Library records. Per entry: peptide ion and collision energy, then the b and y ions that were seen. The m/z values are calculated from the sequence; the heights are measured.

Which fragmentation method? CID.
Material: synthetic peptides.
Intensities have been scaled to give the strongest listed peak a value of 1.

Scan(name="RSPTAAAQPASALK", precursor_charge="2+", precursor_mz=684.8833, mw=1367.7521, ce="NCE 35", msms=[
    (244.140, 0.02, "b2"),
    (260.197, 0.06, "y2"),
    (328.180, 0.05, "b7++"),
    (331.234, 0.05, "y3"),
    (392.209, 0.03, "b8++"),
    (418.266, 0.09, "y4"),
    (440.735, 0.11, "b9++"),
    (442.241, 0.02, "b4"),
    (476.254, 0.07, "b10++"),
    (489.303, 0.02, "y5"),
    (513.278, 0.05, "b5"),
    (514.790, 0.01, "y11++"),
    (519.770, 0.04, "b11++"),
    (555.289, 0.03, "b12++"),
    (563.317, 0.01, "y12++"),
    (584.315, 0.11, "b6"),
    (586.356, 0.39, "y6"),
    (611.831, 0.04, "b13++"),
    (655.352, 0.15, "b7"),
    (714.414, 0.02, "y7"),
    (783.411, 1.00, "b8"),
    (785.452, 0.06, "y8"),
    (856.489, 0.03, "y9"),
    (880.464, 0.01, "b9"),
    (927.526, 0.02, "y10"),
    (951.501, 0.15, "b10"),
    (1038.533, 0.09, "b11"),
    (1109.570, 0.30, "b12"),
    (1125.626, 0.05, "y12"),
    (1212.658, 0.06, "y13"),
    (1222.654, 0.25, "b13")
])

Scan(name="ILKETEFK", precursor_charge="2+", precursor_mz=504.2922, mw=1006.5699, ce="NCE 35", msms=[
    (147.113, 0.03, "y1"),
    (227.175, 0.15, "b2"),
    (242.660, 0.03, "b4++"),
    (294.181, 0.50, "y2"),
    (355.270, 0.02, "b3"),
    (357.705, 0.02, "b6++"),
    (391.208, 0.59, "y6++"),
    (423.224, 0.03, "y3"),
    (447.750, 0.37, "y7++"),
    (484.313, 0.08, "b4"),
    (524.271, 0.12, "y4"),
    (585.361, 0.02, "b5"),
    (653.314, 0.37, "y5"),
    (714.403, 0.54, "b6"),
    (781.409, 1.00, "y6"),
    (861.472, 0.13, "b7"),
    (894.493, 0.11, "y7")
])

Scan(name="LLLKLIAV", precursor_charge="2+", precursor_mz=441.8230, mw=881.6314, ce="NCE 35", msms=[
    (189.123, 0.13, "y2"),
    (227.175, 0.38, "b2"),
    (302.207, 0.02, "y3"),
    (328.739, 0.02, "y6++"),
    (340.259, 0.05, "b3"),
    (383.283, 0.11, "b7++"),
    (385.281, 0.02, "y7++"),
    (415.292, 0.02, "y4"),
    (468.354, 0.02, "b4"),
    (543.386, 0.07, "y5"),
    (581.438, 0.03, "b5"),
    (656.471, 1.00, "y6"),
    (694.523, 0.28, "b6"),
    (765.560, 0.37, "b7"),
    (769.555, 0.03, "y7")
])

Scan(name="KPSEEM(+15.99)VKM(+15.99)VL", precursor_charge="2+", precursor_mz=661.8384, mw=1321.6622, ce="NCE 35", msms=[
    (226.155, 0.09, "b2"),
    (231.170, 0.02, "y2"),
    (359.657, 0.03, "b6++"),
    (376.706, 0.03, "y6++"),
    (378.206, 0.12, "y3"),
    (442.230, 0.06, "b4"),
    (473.239, 0.05, "b8++"),
    (506.301, 0.18, "y4"),
    (546.757, 0.22, "b9++"),
    (549.264, 0.02, "y9++"),
    (571.272, 0.08, "b5"),
    (596.291, 1.00, "b10++"),
    (597.791, 0.48, "y10++"),
    (605.369, 0.23, "y5"),
    (718.308, 0.05, "b6"),
    (752.404, 0.04, "y6"),
    (817.376, 0.29, "b7"),
    (881.447, 0.09, "y7"),
    (945.471, 0.50, "b8"),
    (1010.490, 0.03, "y8"),
    (1097.522, 0.08, "y9"),
    (1194.574, 0.06, "y10")
])

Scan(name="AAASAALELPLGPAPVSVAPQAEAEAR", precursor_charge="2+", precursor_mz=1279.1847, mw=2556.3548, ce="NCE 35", msms=[
    (443.225, 0.01, "b6"),
    (446.236, 0.02, "y4"),
    (556.309, 0.03, "b7"),
    (575.278, 0.01, "y5"),
    (646.315, 0.03, "y6"),
    (685.352, 0.11, "b8"),
    (774.374, 0.02, "y7"),
    (798.436, 0.31, "b9"),
    (871.427, 0.45, "y8"),
    (880.471, 0.10, "y18++"),
    (895.488, 0.05, "b10"),
    (937.013, 0.06, "y19++"),
    (942.464, 0.36, "y9"),
    (1001.534, 0.02, "y20++"),
    (1008.572, 0.11, "b11"),
    (1041.532, 0.05, "y10"),
    (1058.076, 0.02, "y21++"),
    (1065.594, 0.14, "b12"),
    (1093.594, 0.04, "y22++"),
    (1128.564, 0.26, "y11"),
    (1129.113, 0.17, "y23++"),
    (1162.647, 0.03, "b13"),
    (1172.629, 0.02, "y24++"),
    (1208.148, 0.03, "y25++"),
    (1227.633, 0.03, "y12"),
    (1233.684, 0.12, "b14"),
    (1243.666, 0.03, "y26++"),
    (1324.686, 0.33, "y13"),
    (1330.737, 0.02, "b15"),
    (1395.723, 0.02, "y14"),
    (1429.805, 0.09, "b16"),
    (1492.775, 0.43, "y15"),
    (1516.837, 0.01, "b17"),
    (1549.797, 0.46, "y16"),
    (1615.905, 0.10, "b18"),
    (1662.881, 0.04, "y17"),
    (1686.943, 0.16, "b19"),
    (1759.934, 1.00, "y18"),
    (1873.018, 0.12, "y19"),
    (1983.091, 0.01, "b22")
])

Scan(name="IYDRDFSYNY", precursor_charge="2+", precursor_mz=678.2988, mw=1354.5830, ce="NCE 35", msms=[
    (277.155, 0.04, "b2"),
    (296.124, 0.27, "y2"),
    (392.182, 0.03, "b3"),
    (459.187, 0.09, "y3"),
    (530.740, 0.13, "b8++"),
    (546.219, 0.11, "y4"),
    (548.283, 0.12, "b4"),
    (587.762, 1.00, "b9++"),
    (621.757, 0.03, "y9++"),
    (663.310, 0.07, "b5"),
    (693.288, 0.02, "y5"),
    (808.315, 0.01, "y6"),
    (810.378, 0.31, "b6"),
    (897.410, 0.26, "b7"),
    (964.416, 0.03, "y7"),
    (1060.473, 0.61, "b8"),
    (1079.443, 0.13, "y8"),
    (1174.516, 0.16, "b9"),
    (1242.506, 0.02, "y9")
])

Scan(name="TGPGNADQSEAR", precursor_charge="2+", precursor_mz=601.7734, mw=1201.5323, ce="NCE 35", msms=[
    (246.156, 0.08, "y2"),
    (313.151, 0.03, "b4"),
    (375.199, 0.03, "y3"),
    (427.194, 0.02, "b5"),
    (462.231, 0.09, "y4"),
    (498.231, 0.06, "b6"),
    (522.739, 1.00, "y10++"),
    (551.250, 0.09, "y11++"),
    (590.289, 0.13, "y5"),
    (613.258, 0.02, "b7"),
    (705.316, 0.29, "y6"),
    (776.353, 0.17, "y7"),
    (890.396, 0.09, "y8"),
    (947.418, 0.03, "y9"),
    (957.391, 0.04, "b10"),
    (1028.428, 0.01, "b11"),
    (1044.470, 0.03, "y10")
])

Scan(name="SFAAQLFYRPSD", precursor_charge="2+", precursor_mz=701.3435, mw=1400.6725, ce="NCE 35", msms=[
    (221.077, 0.01, "y2"),
    (235.108, 0.03, "b2"),
    (306.145, 0.04, "b3"),
    (318.130, 0.40, "y3"),
    (377.182, 0.04, "b4"),
    (474.231, 0.46, "y4"),
    (505.241, 0.04, "b5"),
    (513.256, 0.02, "y8++"),
    (542.782, 0.10, "b9++"),
    (548.775, 0.06, "y9++"),
    (584.293, 0.10, "y10++"),
    (591.309, 0.12, "b10++"),
    (618.325, 0.20, "b6"),
    (634.825, 0.19, "b11++"),
    (637.294, 0.35, "y5"),
    (657.828, 0.34, "y11++"),
    (765.393, 0.13, "b7"),
    (784.362, 0.35, "y6"),
    (897.446, 0.17, "y7"),
    (928.456, 0.23, "b8"),
    (1025.505, 0.09, "y8"),
    (1084.557, 1.00, "b9"),
    (1096.542, 0.07, "y9"),
    (1167.579, 0.05, "y10")
])

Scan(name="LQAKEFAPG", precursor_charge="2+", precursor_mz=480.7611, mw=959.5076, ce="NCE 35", msms=[
    (173.092, 0.52, "y2"),
    (242.150, 0.16, "b2"),
    (244.129, 0.04, "y3"),
    (313.187, 0.04, "b3"),
    (394.719, 0.02, "b7++"),
    (424.219, 0.05, "y8++"),
    (443.245, 0.11, "b8++"),
    (570.325, 0.01, "b5"),
    (648.335, 0.05, "y6"),
    (717.393, 0.06, "b6"),
    (719.372, 0.41, "y7"),
    (788.430, 1.00, "b7")
])